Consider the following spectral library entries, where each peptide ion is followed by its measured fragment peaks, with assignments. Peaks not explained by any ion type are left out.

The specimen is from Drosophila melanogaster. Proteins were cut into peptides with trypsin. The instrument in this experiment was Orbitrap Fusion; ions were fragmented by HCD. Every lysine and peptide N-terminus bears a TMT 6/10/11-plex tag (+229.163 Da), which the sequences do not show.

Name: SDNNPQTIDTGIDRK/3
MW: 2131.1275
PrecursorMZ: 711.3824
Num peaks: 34
226.118 15 int PQ
230.170 97 intact tag
266.691 39 y2^2+
309.155 7 int PQT-H2O
317.201 10 b1
327.165 6 int PQT
376.275 29 y1
432.228 40 b2
459.781 100 y6^2+
515.349 9 y2-NH3
532.375 15 y2
546.271 31 b3
630.375 17 y3-NH3
632.318 26 a4
643.286 9 b4-NH3
660.313 92 b4
705.711 14 p-NH3^3+
706.042 23 p-NH3^3+ M+1
736.915 20 y11^2+
737.417 30 y11^2+ M+1
800.481 9 y5-NH3
885.424 13 b6
901.528 9 y6-NH3
918.555 22 y6
986.471 9 b7
1016.555 12 y7-NH3
1033.581 14 y7
1146.665 8 y8
1214.582 21 b9
1215.584 21 b9 M+1
1247.719 8 y9
1248.719 10 y9 M+1
1472.823 7 y11
1473.825 9 y11 M+1
P(correct): 99%

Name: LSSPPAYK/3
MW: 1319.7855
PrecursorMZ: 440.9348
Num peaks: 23
136.075 13 immonium Y
141.102 2 int PA-CO
169.097 2 int PA
195.112 1 int PP
230.170 22 intact tag
315.258 6 a1
343.253 13 b1
354.217 2 y4^2+
359.248 1 y1-NH3
376.275 34 y1
402.290 4 a2
402.743 1 y5^2+
412.275 8 b2-H2O
430.285 29 b2
489.322 26 a3
499.306 43 b3-H2O
517.317 100 b3
539.338 41 y2
596.359 1 b4-H2O
610.375 27 y3
707.427 25 y4
754.464 3 a6
782.459 2 b6
P(correct): 99%

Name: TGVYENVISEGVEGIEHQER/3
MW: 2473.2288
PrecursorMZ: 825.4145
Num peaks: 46
136.075 10 immonium Y
175.119 10 y1
201.123 3 int IS
217.081 5 int SE
226.082 7 int EN-H2O
230.170 23 intact tag
244.092 6 int EN
266.124 4 int HQ
274.103 8 int SEG
285.142 3 y4^2+
286.139 3 int EGV
293.112 6 int YE
304.160 4 y2
331.217 4 b1
388.238 6 b2
395.166 4 int EHQ
407.155 6 int YEN
432.218 8 y3
434.716 3 y7^2+
459.312 8 a3
487.306 41 b3
490.232 3 y8-H2O^2+
552.251 4 y4-NH3
569.277 24 y4
622.375 4 a4
650.369 36 b4
698.320 15 y5
751.416 4 a5
779.412 47 b5
811.403 4 y6
851.399 4 y7-NH3
865.459 10 a6
868.425 33 y7
893.454 100 b6
964.528 14 a7
979.455 7 y8-H2O
992.522 41 b7
997.467 27 y8
1096.534 8 y9
1105.607 10 b8
1153.556 26 y10
1282.599 9 y11
1352.615 5 y12-NH3
1369.630 31 y12
1482.715 7 y13
1483.716 10 y13 M+1
P(correct): 99%

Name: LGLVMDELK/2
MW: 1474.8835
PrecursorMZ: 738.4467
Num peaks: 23
230.169 100 intact tag
315.258 19 a1
343.253 24 b1
376.274 61 y1
400.274 25 b2
485.363 20 a3
489.358 37 y2
513.358 44 b3
584.432 8 a4
600.391 4 y3-H2O
612.426 29 b4
618.401 35 y3
729.442 5 p-H2O^2+
733.427 16 y4
743.466 10 b5
858.493 44 b6
864.467 30 y5
959.543 6 a7
963.535 20 y6
987.535 22 b7
1076.619 6 y7
1100.619 10 b8
1133.641 27 y8
P(correct): 99%